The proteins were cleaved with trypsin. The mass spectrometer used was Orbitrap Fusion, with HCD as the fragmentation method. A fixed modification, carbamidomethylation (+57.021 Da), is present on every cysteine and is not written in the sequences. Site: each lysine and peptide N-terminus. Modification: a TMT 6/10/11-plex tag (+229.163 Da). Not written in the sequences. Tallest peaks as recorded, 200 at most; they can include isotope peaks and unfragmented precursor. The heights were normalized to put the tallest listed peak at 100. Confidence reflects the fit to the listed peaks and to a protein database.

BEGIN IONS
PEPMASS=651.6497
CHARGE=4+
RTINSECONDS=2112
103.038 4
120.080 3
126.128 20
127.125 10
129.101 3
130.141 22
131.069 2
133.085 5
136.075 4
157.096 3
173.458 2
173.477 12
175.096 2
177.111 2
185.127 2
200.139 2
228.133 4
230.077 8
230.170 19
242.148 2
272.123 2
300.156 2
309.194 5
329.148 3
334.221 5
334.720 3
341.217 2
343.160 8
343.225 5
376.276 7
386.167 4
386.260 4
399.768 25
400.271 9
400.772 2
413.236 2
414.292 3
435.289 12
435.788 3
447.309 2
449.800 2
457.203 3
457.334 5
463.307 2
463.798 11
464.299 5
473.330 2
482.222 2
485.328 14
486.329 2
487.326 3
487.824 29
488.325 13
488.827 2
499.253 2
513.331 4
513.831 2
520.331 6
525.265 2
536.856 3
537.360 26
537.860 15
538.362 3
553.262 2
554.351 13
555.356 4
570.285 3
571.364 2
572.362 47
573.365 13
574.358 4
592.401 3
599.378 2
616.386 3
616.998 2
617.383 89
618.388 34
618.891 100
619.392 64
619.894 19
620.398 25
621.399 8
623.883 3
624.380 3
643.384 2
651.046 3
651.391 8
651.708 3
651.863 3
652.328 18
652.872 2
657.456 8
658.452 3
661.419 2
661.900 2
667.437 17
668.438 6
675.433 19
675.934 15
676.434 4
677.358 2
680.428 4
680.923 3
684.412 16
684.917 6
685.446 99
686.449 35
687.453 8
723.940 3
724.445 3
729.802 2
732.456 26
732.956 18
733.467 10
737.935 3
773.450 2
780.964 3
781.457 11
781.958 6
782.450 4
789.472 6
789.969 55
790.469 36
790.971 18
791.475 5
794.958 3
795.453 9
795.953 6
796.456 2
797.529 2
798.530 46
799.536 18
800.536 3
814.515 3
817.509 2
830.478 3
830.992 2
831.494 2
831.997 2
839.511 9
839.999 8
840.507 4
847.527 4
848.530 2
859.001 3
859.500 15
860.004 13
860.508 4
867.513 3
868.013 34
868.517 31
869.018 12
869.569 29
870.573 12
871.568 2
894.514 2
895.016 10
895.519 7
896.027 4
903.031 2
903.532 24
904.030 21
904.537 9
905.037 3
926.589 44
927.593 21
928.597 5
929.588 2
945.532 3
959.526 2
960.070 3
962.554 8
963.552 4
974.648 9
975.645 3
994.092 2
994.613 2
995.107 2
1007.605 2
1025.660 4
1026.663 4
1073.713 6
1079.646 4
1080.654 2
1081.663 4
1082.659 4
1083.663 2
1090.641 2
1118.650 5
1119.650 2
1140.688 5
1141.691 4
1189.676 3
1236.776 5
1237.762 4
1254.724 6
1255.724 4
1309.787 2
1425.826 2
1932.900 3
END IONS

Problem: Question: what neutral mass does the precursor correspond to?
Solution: (m/z − 1.00728) × 4 = 2602.570 Da.

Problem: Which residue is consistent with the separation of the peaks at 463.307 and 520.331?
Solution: The interval measures 57.024 and matches glycine (G), residue mass 57.021.

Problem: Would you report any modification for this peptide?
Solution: Nope.

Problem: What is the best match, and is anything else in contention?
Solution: LAASILAGVDNIYVKPGSK (prob. 99%)

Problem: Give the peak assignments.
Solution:
126.13,reporter
127.13,reporter
129.10,internal GV-CO
130.14,reporter
136.08,imm. Y
157.10,internal GV
185.13,internal LA
200.14,internal NI-CO
228.13,internal NI
230.08,internal DN
230.17,whole tag
272.12,internal GVD
309.19,y4++
329.15,internal VDN
341.22,internal LAGV
343.16,internal DNI
376.28,y1+
386.17,internal GVDN
414.29,b2+
457.33,a3+
463.31,y2+
485.33,b3+
486.33,b3+ isotope
487.82,y5++
488.33,y5++ isotope
488.83,y5++ 2nd isotope
520.33,y3+
537.36,y6++
537.86,y6++ isotope
538.36,y6++ 2nd isotope
554.35,b4-H2O+
555.36,b4-H2O+ isotope
572.36,b4+
573.37,b4+ isotope
599.38,y4-H2O+
617.38,y4+
618.39,y4+ isotope
618.89,y7++
619.39,y7++ isotope
619.89,y7++ 2nd isotope
620.40,internal YVK
621.40,internal YVK isotope
667.44,b5-H2O+
668.44,b5-H2O+ isotope
675.43,y8++
675.93,y8++ isotope
676.43,y8++ 2nd isotope
685.45,b5+
686.45,b5+ isotope
687.45,b5+ 2nd isotope
723.94,y9-NH3++
724.45,y9-NH3++ isotope
732.46,y9++
732.96,y9++ isotope
780.96,y10-H2O++
781.46,y10-NH3++
781.96,y10-NH3++ isotope
789.97,y10++
790.47,y10++ isotope
790.97,y10++ 2nd isotope
791.48,y10++ 3rd isotope
798.53,b6+
799.54,b6+ isotope
800.54,b6+ 2nd isotope
830.99,y11-NH3++
831.49,y11-NH3++ isotope
832.00,y11-NH3++ 2nd isotope
839.51,y11++
859.00,y12-H2O++
859.50,y12-NH3++
860.00,y12-NH3++ isotope
860.51,y12-NH3++ 2nd isotope
868.01,y12++
868.52,y12++ isotope
869.02,y12++ 2nd isotope
869.57,b7+
870.57,b7+ isotope
895.02,y13-NH3++
895.52,y13-NH3++ isotope
896.03,y13-NH3++ 2nd isotope
903.53,y13++
904.03,y13++ isotope
904.54,y13++ 2nd isotope
905.04,y13++ 3rd isotope
926.59,b8+
927.59,b8+ isotope
928.60,b8+ 2nd isotope
960.07,y14++
974.65,y5+
975.65,y5+ isotope
1007.61,y15-H2O++
1025.66,b9+
1026.66,b9+ isotope
1073.71,y6+
1140.69,b10+
1141.69,b10+ isotope
1236.78,y7+
1254.72,b11+
1255.72,b11+ isotope

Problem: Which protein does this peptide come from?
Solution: rRNA 2'-O-methyltransferase fibrillarin (CHLRE_02g077300v5, A8IA86), residues 138 to 156.

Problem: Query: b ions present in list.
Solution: b2, b3, b4, b5, b6, b7, b8, b9, b10 and b11.

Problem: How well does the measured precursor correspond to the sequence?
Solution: The computed m/z is 651.6489; the error is therefore +1.2 ppm.